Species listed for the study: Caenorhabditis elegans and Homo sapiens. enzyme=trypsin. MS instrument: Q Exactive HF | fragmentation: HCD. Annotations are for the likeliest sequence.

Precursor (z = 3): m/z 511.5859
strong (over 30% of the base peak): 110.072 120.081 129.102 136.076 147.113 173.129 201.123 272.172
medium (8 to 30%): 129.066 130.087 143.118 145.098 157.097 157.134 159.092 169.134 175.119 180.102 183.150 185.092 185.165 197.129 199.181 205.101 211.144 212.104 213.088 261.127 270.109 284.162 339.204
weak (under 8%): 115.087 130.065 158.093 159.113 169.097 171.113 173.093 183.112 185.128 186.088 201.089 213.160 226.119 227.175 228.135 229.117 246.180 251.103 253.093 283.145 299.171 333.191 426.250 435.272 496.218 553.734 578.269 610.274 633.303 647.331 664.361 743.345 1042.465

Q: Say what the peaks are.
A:
imm. H	110.072
y1-18	129.102
y1-17	130.087
y1	147.113
imm. W	159.092
a2	173.129
b2-18	183.112
b2	201.123
y2	333.191
y8^2+	496.218
y9^2+	553.734
y10^2+	610.274
y6	743.345
y9-64	1042.465

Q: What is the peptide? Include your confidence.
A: SLLLDTM(ox)HDASWK
Estimated confidence: 99%
Also possible: -

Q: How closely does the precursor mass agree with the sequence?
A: +1.2 ppm, based on a calculated m/z of 511.5853.

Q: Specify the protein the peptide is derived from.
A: Kettin homolog (ketn-1, V6CLP5, Caenorhabditis elegans), residues 2223 to 2235.

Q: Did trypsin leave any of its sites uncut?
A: Zero missed sites.

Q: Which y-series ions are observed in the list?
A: y1, y2, y6, y8, y9 and y10.